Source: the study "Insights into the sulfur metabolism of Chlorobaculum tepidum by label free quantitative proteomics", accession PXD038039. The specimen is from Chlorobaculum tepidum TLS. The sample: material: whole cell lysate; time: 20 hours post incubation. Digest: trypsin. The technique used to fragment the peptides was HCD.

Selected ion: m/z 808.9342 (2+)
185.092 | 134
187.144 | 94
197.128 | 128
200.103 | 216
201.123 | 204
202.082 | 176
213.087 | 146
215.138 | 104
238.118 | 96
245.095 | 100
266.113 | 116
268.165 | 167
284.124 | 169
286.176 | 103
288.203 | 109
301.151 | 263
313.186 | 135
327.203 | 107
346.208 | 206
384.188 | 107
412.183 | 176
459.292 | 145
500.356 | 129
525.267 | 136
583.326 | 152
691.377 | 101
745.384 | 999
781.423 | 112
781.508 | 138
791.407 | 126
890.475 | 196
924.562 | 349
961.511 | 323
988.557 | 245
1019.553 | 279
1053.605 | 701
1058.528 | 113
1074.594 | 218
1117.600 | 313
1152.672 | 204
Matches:
1. ETAQLLAAQTMLGAAK - good, 90%
Mods: none; Elemental formula: C69H121N19O23S; Calculated monoisotopic mass: 1615.8603 Da; Mass error: -4.0 ppm; Share of listed intensity explained: 33%; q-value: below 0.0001; From protein: Pyrroline-5-carboxylate reductase (proC, Q8KG91); Residues: 196-211; Precursor neutral mass: 1615.854 Da
Peak labels: {"200.10": "int. GAA", "201.12": "y2-NH3", "213.09": "b2-H2O", "284.12": "b3-H2O", "301.15": "int. TAQ", "313.19": "int. AQL", "346.21": "y4", "412.18": "b4-H2O", "459.29": "y5", "525.27": "b5-H2O", "691.38": "y7", "890.48": "y9", "961.51": "y10", "1074.59": "y11"}